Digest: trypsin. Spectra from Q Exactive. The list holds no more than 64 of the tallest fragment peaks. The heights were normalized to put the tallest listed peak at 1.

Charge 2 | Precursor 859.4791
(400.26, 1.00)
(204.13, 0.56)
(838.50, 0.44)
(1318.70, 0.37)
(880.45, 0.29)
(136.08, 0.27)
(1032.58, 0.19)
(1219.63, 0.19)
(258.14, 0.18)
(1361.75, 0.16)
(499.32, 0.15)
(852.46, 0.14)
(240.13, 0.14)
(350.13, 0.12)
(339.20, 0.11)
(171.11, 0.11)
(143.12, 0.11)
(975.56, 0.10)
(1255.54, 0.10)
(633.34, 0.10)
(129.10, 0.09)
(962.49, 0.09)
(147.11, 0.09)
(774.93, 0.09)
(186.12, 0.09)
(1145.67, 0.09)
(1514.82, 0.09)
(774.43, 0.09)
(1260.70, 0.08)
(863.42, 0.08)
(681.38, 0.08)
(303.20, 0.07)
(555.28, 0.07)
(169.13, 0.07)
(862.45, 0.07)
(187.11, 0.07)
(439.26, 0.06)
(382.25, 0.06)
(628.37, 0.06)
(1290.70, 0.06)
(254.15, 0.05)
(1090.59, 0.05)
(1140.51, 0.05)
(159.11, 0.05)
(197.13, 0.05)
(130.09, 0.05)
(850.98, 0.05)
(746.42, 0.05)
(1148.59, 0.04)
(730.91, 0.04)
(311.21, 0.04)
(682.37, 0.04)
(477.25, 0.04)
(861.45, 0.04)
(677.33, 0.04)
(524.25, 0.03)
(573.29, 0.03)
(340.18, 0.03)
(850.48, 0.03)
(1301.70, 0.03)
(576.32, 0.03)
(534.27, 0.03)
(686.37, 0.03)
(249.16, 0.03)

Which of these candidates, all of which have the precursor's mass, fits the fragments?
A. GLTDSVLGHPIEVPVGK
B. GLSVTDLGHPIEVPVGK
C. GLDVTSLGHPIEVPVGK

Answer: B
Number of matched b and y ions: 19 for A, 24 for B and 19 for C.

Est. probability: 0.99
Fragment ions: y1 (147.11); y2 (204.13); y3 (303.20); y4 (400.26); y5 (499.32); y6 (628.37); y8 (838.50); y9 (975.56); y10 (1032.58); y11 (1145.67); y12 (1260.70); y13 (1361.75); y13^2 (681.38); y14^2 (730.91); y15^2 (774.43); b2 (171.11); b3 (258.14); b6 (573.29); b7 (686.37); b9 (880.45); b11 (1090.59); b12 (1219.63); b13 (1318.70); b15 (1514.82); y1-18 (129.10); y1-17 (130.09); y2-18 (186.12); y2-17 (187.11); y4-18 (382.25); b3-18 (240.13); b4-18 (339.20); b6-18 (555.28); b9-18 (862.45); a2 (143.12); a9 (852.46); a13 (1290.70); prec-18^2 (850.48); VP-28 internal (169.13); VP internal (197.13); PVG internal (254.15); PIE internal (340.18); PIEV internal (439.26); HPIE internal (477.25); y15^2 M+1 (774.93); prec-18^2 M+1 (850.98)